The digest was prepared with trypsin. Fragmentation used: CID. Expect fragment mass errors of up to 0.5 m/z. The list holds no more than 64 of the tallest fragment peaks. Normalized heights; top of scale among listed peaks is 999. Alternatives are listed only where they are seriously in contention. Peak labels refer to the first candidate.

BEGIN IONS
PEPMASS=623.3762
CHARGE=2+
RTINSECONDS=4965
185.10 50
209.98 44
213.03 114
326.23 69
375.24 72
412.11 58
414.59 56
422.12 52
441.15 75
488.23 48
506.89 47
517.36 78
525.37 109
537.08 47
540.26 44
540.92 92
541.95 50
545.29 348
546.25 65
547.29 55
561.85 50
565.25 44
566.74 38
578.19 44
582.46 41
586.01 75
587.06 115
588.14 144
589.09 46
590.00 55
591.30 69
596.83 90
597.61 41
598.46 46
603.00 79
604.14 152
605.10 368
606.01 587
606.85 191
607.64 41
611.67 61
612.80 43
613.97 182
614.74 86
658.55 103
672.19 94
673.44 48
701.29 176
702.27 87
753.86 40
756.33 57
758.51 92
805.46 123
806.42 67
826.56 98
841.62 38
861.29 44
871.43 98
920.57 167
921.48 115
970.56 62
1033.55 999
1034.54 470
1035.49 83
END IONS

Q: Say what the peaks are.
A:
y3 375.24
y4 488.23
y5 545.29
y6 658.55
y7 805.46
y8 920.57
y9 1033.55
y9 2+ 517.36
b2 213.03
b3 326.23
b4 441.15
b5 588.14
b6 701.29
b7 758.51
b8 871.43
b9 970.56
a2 185.10
a6 673.44
y5 M+1 546.25
b5 M+1 589.09
b6 M+1 702.27
y7 M+1 806.42
y8 M+1 921.48
y9 M+1 1034.54

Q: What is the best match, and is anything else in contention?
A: IVLDFLGLVEK, secure, 99%

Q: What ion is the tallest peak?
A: m/z 1033.55 is y9: the last 9 residues (LDFLGLVEK), charge 1+.

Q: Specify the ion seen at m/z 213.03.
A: Assignment for m/z 213.03: b2, i.e. the first 2 residues (IV), charge 1+.

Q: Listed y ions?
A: y3, y4, y5, y6, y7, y8 and y9.

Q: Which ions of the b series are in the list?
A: b2, b3, b4, b5, b6, b7, b8 and b9.